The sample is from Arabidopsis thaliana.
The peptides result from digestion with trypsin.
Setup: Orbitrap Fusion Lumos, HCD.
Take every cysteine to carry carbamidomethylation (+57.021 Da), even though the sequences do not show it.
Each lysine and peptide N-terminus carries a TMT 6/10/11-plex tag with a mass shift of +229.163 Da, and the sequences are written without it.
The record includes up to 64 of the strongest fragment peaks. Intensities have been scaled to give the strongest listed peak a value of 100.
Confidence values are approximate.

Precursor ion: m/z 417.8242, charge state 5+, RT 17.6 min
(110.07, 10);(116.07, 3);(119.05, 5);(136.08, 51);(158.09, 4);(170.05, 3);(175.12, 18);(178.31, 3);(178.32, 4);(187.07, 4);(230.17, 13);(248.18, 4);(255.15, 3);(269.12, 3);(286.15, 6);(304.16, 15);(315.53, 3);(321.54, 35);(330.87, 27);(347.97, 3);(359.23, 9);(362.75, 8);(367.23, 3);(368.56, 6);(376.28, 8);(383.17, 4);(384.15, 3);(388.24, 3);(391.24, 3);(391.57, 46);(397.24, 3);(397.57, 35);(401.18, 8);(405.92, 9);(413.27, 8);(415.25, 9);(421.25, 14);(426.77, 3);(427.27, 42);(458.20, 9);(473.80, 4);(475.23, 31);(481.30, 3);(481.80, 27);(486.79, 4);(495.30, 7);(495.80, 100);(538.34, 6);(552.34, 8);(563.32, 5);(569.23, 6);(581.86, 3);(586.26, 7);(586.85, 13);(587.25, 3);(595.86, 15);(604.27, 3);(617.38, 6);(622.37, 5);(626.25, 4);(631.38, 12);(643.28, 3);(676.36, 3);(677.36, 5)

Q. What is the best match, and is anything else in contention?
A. HKEHISAYGEGNER
Confidence: 99%

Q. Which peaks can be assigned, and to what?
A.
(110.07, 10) [immonium H];(116.07, 3) [?];(119.05, 5) [?];(136.08, 51) [immonium Y];(158.09, 4) [y1-NH3];(170.05, 3) [?];(175.12, 18) [y1];(178.31, 3) [?];(178.32, 4) [?];(187.07, 4) [int. GE];(230.17, 13) [intact tag];(248.18, 4) [?];(255.15, 3) [?];(269.12, 3) [?];(286.15, 6) [y2-H2O];(304.16, 15) [y2];(315.53, 3) [?];(321.54, 35) [?];(330.87, 27) [b4 3+];(347.97, 3) [?];(359.23, 9) [?];(362.75, 8) [b2 2+];(367.23, 3) [b1];(368.56, 6) [b5 3+];(376.28, 8) [?];(383.17, 4) [?];(384.15, 3) [?];(388.24, 3) [?];(391.24, 3) [?];(391.57, 46) [?];(397.24, 3) [?];(397.57, 35) [b6 3+];(401.18, 8) [y3-NH3];(405.92, 9) [?];(413.27, 8) [?];(415.25, 9) [?];(421.25, 14) [b7 3+];(426.77, 3) [?];(427.27, 42) [b3 2+];(458.20, 9) [y4-NH3];(473.80, 4) [?];(475.23, 31) [y4];(481.30, 3) [?];(481.80, 27) [?];(486.79, 4) [b4-H2O 2+];(495.30, 7) [?];(495.80, 100) [b4 2+];(538.34, 6) [?];(552.34, 8) [b5 2+];(563.32, 5) [?];(569.23, 6) [?];(581.86, 3) [?];(586.26, 7) [y5-H2O];(586.85, 13) [b6-H2O 2+];(587.25, 3) [?];(595.86, 15) [b6 2+];(604.27, 3) [y5];(617.38, 6) [?];(622.37, 5) [b7-H2O 2+];(626.25, 4) [?];(631.38, 12) [b7 2+];(643.28, 3) [y6-H2O];(676.36, 3) [?];(677.36, 5) [?]

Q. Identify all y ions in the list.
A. y1, y2, y4 and y5.